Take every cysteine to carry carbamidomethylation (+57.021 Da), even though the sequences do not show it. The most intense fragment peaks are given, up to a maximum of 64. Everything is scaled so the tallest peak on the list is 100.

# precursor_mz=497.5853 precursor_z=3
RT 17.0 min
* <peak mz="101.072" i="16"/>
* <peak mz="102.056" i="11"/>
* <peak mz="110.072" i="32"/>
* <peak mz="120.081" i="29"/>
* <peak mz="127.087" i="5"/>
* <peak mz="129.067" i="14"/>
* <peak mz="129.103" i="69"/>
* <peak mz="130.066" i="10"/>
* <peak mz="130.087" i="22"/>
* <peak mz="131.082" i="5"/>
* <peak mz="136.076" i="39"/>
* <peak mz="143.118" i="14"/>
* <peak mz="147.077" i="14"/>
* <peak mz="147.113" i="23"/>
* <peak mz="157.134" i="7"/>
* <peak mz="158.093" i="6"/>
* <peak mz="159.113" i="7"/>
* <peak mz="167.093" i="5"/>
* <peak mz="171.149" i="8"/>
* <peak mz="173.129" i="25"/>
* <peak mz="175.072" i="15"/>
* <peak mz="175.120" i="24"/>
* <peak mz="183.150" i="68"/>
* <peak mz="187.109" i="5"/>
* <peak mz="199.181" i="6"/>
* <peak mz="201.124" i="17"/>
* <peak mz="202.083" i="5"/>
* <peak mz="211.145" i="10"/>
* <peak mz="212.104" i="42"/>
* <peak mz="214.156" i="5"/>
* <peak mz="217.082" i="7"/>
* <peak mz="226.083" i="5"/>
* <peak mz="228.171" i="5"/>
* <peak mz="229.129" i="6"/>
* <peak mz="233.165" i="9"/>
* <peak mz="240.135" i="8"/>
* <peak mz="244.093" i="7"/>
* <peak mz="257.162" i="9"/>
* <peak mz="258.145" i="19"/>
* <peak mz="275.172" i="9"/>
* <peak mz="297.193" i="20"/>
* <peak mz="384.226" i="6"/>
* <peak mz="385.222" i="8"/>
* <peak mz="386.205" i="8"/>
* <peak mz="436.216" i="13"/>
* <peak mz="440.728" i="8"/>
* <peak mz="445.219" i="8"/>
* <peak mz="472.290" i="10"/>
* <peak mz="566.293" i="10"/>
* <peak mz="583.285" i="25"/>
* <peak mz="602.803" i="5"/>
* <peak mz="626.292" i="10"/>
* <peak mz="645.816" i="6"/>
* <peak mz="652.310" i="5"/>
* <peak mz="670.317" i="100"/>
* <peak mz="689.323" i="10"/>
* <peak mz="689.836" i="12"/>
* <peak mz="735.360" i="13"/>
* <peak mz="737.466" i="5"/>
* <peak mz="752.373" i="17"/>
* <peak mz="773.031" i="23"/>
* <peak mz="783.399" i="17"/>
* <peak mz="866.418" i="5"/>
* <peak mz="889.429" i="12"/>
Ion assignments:
147.113 → y1 +K
275.172 → y2 +Q
566.293 → y4 +YQ
752.373 → y5 +W
889.429 → y6 +H
445.219 → y6++
645.816 → y10++
689.323 → y11++ +S
201.124 → b2 +IS
129.103 → y1-H2O
130.087 → y1-NH3
257.162 → y2-H2O
258.145 → y2-NH3
385.222 → y3-H2O
386.205 → y3-NH3
173.129 → a2
101.072 → Q immonium
110.072 → H immonium
136.076 → Y immonium
Assignment: ISSSNLHWYQQK
Probability correct: 0.99
Monoisotopic mass: 1489.7314 Da
Precursor mass error: +1.8 ppm
Peptide ends: one end was not made by the enzyme
Order taken from the database: S3-L6, Y9-Q10

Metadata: Cleaved with trypsin. Fragmentation: HCD; instrument: Q Exactive HF.